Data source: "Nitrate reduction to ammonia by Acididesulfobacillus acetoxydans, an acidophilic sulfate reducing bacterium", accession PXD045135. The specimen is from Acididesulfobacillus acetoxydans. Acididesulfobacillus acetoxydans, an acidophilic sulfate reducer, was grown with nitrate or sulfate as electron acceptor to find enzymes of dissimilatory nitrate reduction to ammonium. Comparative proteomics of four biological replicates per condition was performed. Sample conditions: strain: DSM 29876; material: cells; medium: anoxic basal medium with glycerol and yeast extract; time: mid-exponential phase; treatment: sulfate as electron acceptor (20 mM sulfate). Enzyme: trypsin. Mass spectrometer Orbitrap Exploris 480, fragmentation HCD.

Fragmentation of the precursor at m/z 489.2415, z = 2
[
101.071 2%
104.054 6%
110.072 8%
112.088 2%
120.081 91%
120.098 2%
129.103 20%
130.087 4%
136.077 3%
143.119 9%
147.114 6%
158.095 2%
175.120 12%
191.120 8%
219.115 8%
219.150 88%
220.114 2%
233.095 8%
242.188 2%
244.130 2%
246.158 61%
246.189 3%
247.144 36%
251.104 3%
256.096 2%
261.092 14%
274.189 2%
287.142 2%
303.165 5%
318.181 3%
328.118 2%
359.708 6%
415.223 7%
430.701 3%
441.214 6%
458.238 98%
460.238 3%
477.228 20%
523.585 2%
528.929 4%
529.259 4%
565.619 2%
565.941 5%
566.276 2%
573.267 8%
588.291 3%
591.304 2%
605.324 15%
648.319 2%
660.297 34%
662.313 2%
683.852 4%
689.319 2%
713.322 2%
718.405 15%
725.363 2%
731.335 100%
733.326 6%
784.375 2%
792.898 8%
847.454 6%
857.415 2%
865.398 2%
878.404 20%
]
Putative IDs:
#1 VFASDPDAR (prob. 0.99)
Modifications: none | Monoisotopic mass: 976.4614 Da | Precursor mass error: +7.2 ppm | Backbone bonds with an ion: 7 of 8 | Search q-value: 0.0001 | Taxon: Acididesulfobacillus acetoxydans | Measured neutral mass: 976.468 Da | Residues whose order the peaks leave open: P6-D7
What each peak is:
175.120: y1
246.158: y2
458.238: y4
573.267: y5
660.297: y6
731.335: y7
878.404: y8
247.144: b2
318.181: b3
158.095: y1-NH3
441.214: y4-NH3
713.322: y7-H2O
430.701: y8-H2O²⁺
219.150: a2
191.120: internal FA-CO
219.115: internal FA
328.118: internal DPD
112.088: R-NH3 immonium
120.081: F immonium